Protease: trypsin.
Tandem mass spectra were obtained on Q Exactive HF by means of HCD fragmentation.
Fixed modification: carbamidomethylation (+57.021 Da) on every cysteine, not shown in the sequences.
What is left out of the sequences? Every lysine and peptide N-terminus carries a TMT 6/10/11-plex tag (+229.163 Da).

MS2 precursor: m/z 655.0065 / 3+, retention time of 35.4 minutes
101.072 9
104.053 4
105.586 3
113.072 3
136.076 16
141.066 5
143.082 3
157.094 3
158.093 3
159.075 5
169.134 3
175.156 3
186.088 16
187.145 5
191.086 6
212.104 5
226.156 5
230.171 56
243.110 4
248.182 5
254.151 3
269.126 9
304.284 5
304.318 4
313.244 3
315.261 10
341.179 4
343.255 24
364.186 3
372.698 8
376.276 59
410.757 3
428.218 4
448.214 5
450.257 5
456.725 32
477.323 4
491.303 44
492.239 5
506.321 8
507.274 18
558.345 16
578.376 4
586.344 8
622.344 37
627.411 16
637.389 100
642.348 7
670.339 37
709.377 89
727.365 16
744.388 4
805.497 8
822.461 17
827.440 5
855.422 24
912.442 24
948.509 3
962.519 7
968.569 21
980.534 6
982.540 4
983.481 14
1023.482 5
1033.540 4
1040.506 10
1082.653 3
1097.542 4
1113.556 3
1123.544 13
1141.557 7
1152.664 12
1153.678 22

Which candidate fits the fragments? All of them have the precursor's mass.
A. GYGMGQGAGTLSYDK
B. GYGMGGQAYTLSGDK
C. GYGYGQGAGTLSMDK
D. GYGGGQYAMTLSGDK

C

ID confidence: 0.99
Annotation: 101.072 (imm Q), 104.053 (imm M), 136.076 (imm Y), 141.066 (internal-GT-H2O), 158.093 (internal-GQ-CO), 159.075 (internal-GT), 186.088 (internal-GQ), 230.171 (intact tag), 243.110 (internal-GQG), 376.276 (y1), 450.257 (b2), 491.303 (y2), 507.274 (b3), 622.344 (y3), 642.348 (a4), 670.339 (b4), 709.377 (y4), 727.365 (b5), 822.461 (y5), 855.422 (b6), 912.442 (b7), 962.519 (y7-H2O), 980.534 (y7), 983.481 (b8), 1023.482 (b9-NH3), 1040.506 (b9), 1113.556 (a10), 1123.544 (b10-H2O), 1141.557 (b10)